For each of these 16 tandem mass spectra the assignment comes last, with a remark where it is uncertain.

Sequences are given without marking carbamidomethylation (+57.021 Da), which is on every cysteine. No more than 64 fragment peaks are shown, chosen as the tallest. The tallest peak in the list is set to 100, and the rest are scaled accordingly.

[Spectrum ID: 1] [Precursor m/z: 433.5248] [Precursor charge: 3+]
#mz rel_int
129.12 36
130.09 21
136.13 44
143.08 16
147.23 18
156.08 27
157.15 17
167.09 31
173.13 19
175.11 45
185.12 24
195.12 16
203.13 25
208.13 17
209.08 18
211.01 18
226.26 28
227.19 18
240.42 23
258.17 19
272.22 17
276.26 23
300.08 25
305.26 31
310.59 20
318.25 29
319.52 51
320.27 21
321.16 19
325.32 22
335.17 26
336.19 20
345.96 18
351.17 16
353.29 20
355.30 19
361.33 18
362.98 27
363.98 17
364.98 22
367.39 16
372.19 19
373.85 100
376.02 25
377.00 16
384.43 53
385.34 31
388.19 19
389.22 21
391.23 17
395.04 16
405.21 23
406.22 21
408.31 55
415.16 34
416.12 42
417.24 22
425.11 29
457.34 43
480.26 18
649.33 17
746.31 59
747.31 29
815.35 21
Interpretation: not identified

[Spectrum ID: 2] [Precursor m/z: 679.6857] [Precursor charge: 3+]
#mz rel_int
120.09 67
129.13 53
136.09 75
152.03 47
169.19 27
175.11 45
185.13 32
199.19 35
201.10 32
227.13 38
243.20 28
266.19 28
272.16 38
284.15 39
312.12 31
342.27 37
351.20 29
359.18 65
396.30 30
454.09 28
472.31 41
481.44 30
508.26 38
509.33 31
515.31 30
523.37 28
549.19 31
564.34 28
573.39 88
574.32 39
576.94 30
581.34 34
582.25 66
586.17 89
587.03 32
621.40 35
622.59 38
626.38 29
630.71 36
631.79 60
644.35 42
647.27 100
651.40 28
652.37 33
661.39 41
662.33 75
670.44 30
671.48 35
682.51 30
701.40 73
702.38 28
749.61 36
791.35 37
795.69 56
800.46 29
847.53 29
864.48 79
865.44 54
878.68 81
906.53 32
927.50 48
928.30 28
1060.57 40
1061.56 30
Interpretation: KQS[+79.9663]PPLSLEIYQTLSPR - likely or KQSPPLS[+79.9663]LEIYQTLSPR - unlikely
The fragments leave the site open.
Fragment annotation for the first candidate:
175.11	y1+
272.16	y2+
359.18	y3+
472.31	y4+
573.39	y5+
701.40	y6+
351.20	y6++
864.48	y7+
129.13	b2++
1060.57	b9+
847.53	y7-NH3+
800.46	b7-H2O+
647.27	p-H3PO4+++
136.09	imm Y
574.32	y5+ iso1
702.38	y6+ iso1
865.44	y7+ iso1
1061.56	b9+ iso1

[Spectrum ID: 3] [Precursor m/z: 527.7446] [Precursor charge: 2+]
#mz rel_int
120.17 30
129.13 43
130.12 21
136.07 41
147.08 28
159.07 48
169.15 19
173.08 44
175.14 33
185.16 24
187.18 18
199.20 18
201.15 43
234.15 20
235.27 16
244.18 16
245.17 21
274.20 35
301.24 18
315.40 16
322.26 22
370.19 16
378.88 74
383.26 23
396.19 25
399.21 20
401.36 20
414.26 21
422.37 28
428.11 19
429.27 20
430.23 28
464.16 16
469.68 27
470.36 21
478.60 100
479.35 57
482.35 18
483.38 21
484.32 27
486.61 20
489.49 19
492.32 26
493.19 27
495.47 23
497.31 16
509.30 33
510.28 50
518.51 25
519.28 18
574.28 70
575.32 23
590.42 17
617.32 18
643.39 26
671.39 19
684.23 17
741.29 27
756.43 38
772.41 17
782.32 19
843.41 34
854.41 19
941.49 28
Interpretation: ISPQLDS[+79.9663]SK - probable
Mods: phosphorylation on S7; Elemental formula: C41H72N11O19P; Calculated monoisotopic mass: 1053.4744 Da; Backbone bonds with an ion: 6 of 8
Fragment annotation:
147.08	y1+
234.15	y2+
401.36	y3+
315.40	y5++
854.41	y7+
941.49	y8+
201.15	b2+
129.13	y1-H2O+
756.43	y7-H3PO4+
378.88	y7-H3PO4++
843.41	y8-H3PO4+
173.08	a2+
478.60	p-H3PO4++

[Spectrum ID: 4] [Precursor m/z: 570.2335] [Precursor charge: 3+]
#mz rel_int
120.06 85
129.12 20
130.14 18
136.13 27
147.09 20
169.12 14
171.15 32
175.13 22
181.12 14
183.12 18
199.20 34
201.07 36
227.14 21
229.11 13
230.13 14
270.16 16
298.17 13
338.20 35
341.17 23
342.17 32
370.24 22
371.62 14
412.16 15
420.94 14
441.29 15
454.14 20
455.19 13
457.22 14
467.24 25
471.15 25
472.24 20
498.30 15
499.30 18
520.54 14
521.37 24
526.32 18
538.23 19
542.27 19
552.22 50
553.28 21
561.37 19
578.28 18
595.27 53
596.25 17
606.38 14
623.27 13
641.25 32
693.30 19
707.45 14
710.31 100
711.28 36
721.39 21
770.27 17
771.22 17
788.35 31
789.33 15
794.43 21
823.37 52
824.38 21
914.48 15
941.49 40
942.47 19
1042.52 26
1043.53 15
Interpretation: GSES[+79.9663]PNSFLDQEYR - likely or GS[+79.9663]ESPNSFLDQEYR - unlikely or GSESPNS[+79.9663]FLDQEYR - unlikely
The fragments leave the site open.
Fragment annotation for the first candidate:
175.13	y1+
338.20	y2+
467.24	y3+
595.27	y4+
298.17	y4++
710.31	y5+
823.37	y6+
538.23	b5+
370.24	b7++
578.28	y4-NH3+
693.30	y5-NH3+
641.25	b7-H3PO4+
788.35	b8-H3PO4+
120.06	imm F
136.13	imm Y
596.25	y4+ iso1
711.28	y5+ iso1
789.33	b8-H3PO4+ iso1
824.38	y6+ iso1

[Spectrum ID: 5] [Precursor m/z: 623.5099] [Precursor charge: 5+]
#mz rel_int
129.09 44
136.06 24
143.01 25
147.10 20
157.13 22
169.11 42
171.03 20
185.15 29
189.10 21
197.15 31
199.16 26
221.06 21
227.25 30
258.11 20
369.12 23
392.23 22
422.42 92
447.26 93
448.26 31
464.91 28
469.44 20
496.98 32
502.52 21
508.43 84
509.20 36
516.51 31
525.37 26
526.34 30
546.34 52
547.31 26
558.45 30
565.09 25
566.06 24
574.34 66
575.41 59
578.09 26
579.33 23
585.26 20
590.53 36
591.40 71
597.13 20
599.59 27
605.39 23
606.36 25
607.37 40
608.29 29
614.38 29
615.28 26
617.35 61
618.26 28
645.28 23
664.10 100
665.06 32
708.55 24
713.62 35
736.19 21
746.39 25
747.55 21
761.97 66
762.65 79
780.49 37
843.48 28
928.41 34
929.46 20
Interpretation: unassigned

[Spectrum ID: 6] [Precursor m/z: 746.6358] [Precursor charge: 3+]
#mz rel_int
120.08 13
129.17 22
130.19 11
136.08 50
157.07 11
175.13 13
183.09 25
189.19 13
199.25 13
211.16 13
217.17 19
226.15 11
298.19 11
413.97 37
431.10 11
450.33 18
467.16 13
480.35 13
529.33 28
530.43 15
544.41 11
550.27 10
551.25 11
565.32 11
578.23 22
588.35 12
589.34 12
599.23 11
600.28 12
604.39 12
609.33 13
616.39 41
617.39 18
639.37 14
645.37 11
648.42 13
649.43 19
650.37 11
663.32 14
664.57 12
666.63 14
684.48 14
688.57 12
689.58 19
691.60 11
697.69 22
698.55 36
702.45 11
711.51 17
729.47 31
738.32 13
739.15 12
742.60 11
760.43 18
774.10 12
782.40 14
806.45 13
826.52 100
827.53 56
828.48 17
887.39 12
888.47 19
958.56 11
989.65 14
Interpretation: S[+79.9663]RSS[+79.9663]SVGSSS[+79.9663]SYPISPAVSR - unlikely or S[+79.9663]RSS[+79.9663]SVGSS[+79.9663]SSYPISPAVSR - unlikely or S[+79.9663]RSS[+79.9663]SVGS[+79.9663]SSSYPISPAVSR - unlikely or S[+79.9663]RSS[+79.9663]SVGSSSS[+79.9663]YPISPAVSR - unlikely
The fragments leave the site open.
Fragment annotation for the first candidate:
175.13	y1+
529.33	y5+
616.39	y6+
729.47	y7+
826.52	y8+
413.97	y8++
989.65	y9+
578.23	b4+
226.15	b2-H3PO4+
806.45	b15-H3PO4++
157.07	b3-H3PO4++ or y1-H2O+
136.08	imm Y
617.39	y6+ iso1
827.53	y8+ iso1

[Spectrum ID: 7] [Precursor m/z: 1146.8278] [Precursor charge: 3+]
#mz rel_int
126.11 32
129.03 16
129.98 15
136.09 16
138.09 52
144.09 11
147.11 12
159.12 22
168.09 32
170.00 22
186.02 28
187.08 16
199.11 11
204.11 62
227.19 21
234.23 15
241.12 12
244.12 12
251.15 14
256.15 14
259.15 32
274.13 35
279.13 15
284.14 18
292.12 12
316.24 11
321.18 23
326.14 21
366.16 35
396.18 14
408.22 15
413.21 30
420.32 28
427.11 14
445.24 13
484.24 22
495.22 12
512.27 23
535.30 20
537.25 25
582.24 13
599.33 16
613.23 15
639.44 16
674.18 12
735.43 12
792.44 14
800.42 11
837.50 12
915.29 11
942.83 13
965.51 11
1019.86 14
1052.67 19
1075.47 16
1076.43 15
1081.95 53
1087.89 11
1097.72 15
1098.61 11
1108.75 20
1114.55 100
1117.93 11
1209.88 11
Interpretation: no confident match

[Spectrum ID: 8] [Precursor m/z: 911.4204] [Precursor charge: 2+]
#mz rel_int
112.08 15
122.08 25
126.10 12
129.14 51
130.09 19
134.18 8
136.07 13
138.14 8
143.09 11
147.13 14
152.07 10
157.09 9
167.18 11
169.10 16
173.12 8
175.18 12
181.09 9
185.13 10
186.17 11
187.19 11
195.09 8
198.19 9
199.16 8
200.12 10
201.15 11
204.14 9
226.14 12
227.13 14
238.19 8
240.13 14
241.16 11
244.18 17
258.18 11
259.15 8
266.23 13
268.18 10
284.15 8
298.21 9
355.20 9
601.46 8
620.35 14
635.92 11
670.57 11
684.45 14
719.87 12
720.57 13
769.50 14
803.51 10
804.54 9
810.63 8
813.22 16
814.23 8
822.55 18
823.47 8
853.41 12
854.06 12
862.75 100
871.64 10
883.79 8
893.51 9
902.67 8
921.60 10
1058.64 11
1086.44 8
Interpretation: VSVVS[+79.9663]PDHVSDSTVSAR - confident
Mods: phosphorylation on S5; Elemental formula: C72H121N22O31P; Calculated monoisotopic mass: 1820.8306 Da; Backbone bonds with an ion: 7 of 16
Fragment annotation:
175.18	y1+
620.35	y6+
822.55	y8+
921.60	y9+
1058.64	y10+
635.92	y12++
187.19	b2+
157.09	y1-H2O+
169.10	b2-H2O+
268.18	b3-H2O+
803.51	b8-H3PO4+
258.18	a3+
862.75	p-H3PO4++
823.47	y8+ iso1

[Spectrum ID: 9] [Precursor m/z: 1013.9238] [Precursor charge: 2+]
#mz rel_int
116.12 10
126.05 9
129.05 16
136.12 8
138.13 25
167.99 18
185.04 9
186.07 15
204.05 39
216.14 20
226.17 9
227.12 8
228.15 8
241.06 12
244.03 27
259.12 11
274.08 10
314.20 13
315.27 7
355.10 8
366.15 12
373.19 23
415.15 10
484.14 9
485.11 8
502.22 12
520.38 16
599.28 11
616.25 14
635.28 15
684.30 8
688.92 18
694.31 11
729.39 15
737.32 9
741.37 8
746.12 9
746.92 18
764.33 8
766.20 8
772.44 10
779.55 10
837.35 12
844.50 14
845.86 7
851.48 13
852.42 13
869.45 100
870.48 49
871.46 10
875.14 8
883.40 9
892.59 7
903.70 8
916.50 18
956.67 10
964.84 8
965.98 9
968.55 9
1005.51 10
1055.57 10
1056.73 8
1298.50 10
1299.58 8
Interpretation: NEEENIYS[+79.9663]VPHDSTQGK - likely or NEEENIY[+79.9663]SVPHDSTQGK - unlikely
The fragments leave the site open.
Fragment annotation for the first candidate:
204.05	y2+
520.38	y5+
635.28	y6+
772.44	y7+
869.45	y8+
968.55	y9+
1298.50	y11+
244.03	b2+
373.19	b3+
502.22	b4+
616.25	b5+
729.39	b6+
129.05	y1-H2O+
186.07	y2-H2O+
314.20	y3-H2O+
851.48	y8-H2O+
852.42	y8-NH3+
226.17	b2-H2O+
355.10	b3-H2O+
484.14	b4-H2O+
599.28	b5-NH3+
216.14	a2+
136.12	imm Y
870.48	y8+ iso1
1299.58	y11+ iso1

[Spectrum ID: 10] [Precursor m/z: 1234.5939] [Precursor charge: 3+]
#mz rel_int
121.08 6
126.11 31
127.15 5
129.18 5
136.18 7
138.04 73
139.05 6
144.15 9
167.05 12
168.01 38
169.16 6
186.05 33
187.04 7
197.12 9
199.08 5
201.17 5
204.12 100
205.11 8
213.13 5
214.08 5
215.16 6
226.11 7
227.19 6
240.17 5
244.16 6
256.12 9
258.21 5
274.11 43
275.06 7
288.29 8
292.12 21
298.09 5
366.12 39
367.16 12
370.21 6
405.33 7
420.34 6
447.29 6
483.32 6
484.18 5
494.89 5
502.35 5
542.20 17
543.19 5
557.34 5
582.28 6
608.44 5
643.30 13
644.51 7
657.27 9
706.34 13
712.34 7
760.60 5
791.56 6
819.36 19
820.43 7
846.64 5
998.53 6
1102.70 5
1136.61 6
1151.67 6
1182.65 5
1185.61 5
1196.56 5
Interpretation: not identified

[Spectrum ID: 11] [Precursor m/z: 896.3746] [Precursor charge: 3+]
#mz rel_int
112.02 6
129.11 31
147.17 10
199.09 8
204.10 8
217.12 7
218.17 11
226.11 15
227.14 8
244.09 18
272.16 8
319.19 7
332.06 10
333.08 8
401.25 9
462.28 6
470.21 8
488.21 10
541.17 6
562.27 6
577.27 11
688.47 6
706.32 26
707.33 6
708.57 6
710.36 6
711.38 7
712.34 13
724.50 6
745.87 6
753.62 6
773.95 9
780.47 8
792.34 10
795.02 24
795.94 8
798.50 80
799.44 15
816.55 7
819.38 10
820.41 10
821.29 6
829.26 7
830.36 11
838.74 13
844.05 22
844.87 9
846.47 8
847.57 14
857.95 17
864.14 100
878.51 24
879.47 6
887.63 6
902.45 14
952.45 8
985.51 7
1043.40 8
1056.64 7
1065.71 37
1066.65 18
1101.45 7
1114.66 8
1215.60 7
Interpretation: KPGVAY[+79.9663]VS[+79.9663]SDHS[+79.9663]YEESSPGLIPK - unlikely or KPGVAY[+79.9663]VSS[+79.9663]DHS[+79.9663]YEESSPGLIPK - unlikely or KPGVAYVS[+79.9663]S[+79.9663]DHS[+79.9663]YEESSPGLIPK - unlikely
The fragments leave the site open.
Fragment annotation for the first candidate:
147.17	y1+
244.09	y2+
470.21	y4+
711.38	y7+
798.50	y8+
1056.64	y10+
745.87	y18+++
226.11	b2+
816.55	b13++
129.11	y1-H2O+
780.47	y8-H2O+
864.14	p-H3PO4+++
799.44	y8+ iso1

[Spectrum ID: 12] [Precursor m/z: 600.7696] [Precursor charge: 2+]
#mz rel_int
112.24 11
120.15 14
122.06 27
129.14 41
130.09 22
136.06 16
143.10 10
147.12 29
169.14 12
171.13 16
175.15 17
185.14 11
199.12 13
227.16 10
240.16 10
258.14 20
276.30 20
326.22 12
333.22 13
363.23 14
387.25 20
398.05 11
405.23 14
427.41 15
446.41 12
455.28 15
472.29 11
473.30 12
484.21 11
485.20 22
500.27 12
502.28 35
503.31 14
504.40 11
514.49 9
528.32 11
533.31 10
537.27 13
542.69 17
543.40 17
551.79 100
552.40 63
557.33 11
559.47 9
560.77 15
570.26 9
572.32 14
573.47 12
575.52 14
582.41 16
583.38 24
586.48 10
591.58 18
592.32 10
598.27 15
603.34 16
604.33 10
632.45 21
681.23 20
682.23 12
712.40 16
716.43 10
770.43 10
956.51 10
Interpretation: AYLGDVPET[+79.9663]R - likely or AY[+79.9663]LGDVPETR - unlikely
The fragments leave the site open.
Fragment annotation for the first candidate:
175.15	y1+
485.20	y3+
582.41	y4+
681.23	y5+
427.41	y7++
405.23	b4+
716.43	b7+
258.14	y2-H3PO4+
484.21	y4-H3PO4+
583.38	y5-H3PO4+
502.28	b5-H2O+
387.25	y3-H3PO4+ or b4-H2O+
551.79	p-H3PO4++
136.06	imm Y
503.31	b5-H2O+ iso1
682.23	y5+ iso1

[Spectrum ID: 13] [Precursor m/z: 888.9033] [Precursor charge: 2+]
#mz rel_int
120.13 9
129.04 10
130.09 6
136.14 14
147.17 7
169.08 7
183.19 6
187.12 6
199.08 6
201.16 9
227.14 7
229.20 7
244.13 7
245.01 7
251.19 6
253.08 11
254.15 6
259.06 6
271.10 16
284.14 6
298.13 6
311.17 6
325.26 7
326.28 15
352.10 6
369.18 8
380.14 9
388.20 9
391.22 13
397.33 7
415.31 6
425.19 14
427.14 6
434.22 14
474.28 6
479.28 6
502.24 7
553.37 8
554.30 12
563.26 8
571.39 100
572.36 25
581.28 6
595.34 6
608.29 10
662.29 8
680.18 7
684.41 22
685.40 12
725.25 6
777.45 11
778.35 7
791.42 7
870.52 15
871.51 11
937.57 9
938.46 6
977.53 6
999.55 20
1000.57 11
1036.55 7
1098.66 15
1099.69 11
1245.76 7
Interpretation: NS[+79.9663]SYFVEWIPNNVK - possible or NSS[+79.9663]YFVEWIPNNVK - possible
The fragments leave the site open.
Fragment annotation for the first candidate:
147.17	y1+
474.28	y4+
571.39	y5+
684.41	y6+
870.52	y7+
999.55	y8+
1098.66	y9+
1245.76	y10+
369.18	b3+
778.35	b6+
129.04	y1-H2O+
229.20	y2-NH3+
553.37	y5-H2O+
554.30	y5-NH3+
271.10	b3-H3PO4+
352.10	b3-NH3+
434.22	b4-H3PO4+
581.28	b5-H3PO4+
662.29	b5-NH3+
120.13	imm F
136.14	imm Y
572.36	y5+ iso1
685.40	y6+ iso1
1000.57	y8+ iso1
1099.69	y9+ iso1

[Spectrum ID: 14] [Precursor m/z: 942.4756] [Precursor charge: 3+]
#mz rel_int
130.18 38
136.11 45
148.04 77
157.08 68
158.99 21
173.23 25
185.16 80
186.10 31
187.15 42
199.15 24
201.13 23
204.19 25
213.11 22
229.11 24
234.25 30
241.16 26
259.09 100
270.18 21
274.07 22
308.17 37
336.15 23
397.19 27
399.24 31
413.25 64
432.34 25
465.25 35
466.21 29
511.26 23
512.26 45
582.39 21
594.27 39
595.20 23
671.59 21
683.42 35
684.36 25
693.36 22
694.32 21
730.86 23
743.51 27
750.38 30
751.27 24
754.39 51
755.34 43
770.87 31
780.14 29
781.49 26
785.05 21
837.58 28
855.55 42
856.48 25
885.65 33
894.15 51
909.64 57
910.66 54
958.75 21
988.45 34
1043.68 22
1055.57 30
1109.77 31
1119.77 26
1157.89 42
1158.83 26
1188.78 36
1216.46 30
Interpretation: ALLDVLQRPLS[+79.9663]PGNSESLTATANYSK - probable or ALLDVLQRPLSPGNS[+79.9663]ESLTATANYSK - unlikely
The fragments leave the site open.
Mods: phosphorylation on S11; Elemental formula: C119H198N33O44P; Calculated monoisotopic mass: 2824.4008 Da; Backbone bonds with an ion: 14 of 25
Fragment annotation for the first candidate:
234.25	y2+
397.19	y3+
199.15	y3++
511.26	y4+
582.39	y5+
683.42	y6+
754.39	y7+
855.55	y8+
1055.57	y10+
693.36	y13++
185.16	b2+
413.25	b4+
512.26	b5+
909.64	b8+
1119.77	b10+
1188.78	b11-H3PO4+
157.08	a2+
270.18	a3+
1157.89	y21++ or b22++
136.11	imm Y
856.48	y8+ iso1

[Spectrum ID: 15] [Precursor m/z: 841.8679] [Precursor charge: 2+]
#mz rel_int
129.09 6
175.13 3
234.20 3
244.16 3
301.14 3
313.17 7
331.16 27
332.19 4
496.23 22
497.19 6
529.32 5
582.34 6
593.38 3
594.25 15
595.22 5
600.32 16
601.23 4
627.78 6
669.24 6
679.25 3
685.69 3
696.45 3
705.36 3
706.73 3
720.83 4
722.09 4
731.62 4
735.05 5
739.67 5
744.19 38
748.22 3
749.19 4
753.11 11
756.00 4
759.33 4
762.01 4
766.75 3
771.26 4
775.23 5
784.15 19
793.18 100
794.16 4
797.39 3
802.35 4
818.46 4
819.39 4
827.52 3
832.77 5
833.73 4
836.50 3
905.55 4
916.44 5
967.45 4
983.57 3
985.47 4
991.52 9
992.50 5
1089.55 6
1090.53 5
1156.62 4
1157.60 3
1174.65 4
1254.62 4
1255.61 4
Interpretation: AANRT[+79.9663]PPKS[+79.9663]PGDPSK - confident
Mods: phosphorylation on T5 and phosphorylation on S9; Elemental formula: C64H109N21O28P2; Calculated monoisotopic mass: 1681.7226 Da; Backbone bonds with an ion: 5 of 14
Fragment annotation:
234.20	y2+
331.16	y3+
600.32	y6+
1089.55	y10+
594.25	b5+
916.44	b8+
129.09	y1-H2O+
313.17	y3-H2O+
582.34	y6-H2O+
669.24	y7-H3PO4+
797.39	y8-H3PO4+
991.52	y10-H3PO4+
496.23	b5-H3PO4+
593.38	b6-H3PO4+
818.46	b8-H3PO4+
985.47	b9-H3PO4+
1254.62	b12-H3PO4+
793.18	p-H3PO4++
497.19	b5-H3PO4+ iso1
595.22	b5+ iso1
601.23	y6+ iso1
1090.53	y10+ iso1

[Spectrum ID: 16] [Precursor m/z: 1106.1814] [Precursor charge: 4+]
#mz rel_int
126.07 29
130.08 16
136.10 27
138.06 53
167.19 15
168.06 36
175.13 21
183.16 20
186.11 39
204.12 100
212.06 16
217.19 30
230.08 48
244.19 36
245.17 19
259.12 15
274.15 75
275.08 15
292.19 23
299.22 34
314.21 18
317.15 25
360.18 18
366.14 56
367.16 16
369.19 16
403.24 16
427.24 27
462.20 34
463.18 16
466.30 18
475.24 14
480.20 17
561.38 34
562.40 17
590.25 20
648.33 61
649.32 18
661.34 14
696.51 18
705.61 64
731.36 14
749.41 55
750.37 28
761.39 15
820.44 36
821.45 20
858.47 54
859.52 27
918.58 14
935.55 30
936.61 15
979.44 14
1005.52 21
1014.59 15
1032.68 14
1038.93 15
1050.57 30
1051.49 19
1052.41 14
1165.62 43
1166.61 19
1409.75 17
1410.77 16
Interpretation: no peptide assigned

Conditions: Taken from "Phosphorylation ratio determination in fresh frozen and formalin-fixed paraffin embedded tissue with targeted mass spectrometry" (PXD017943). In terms of species, the sample is from Homo sapiens. What were the spectra measured on? Orbitrap Fusion Lumos. Fragment m/z values are accurate only to about 0.5.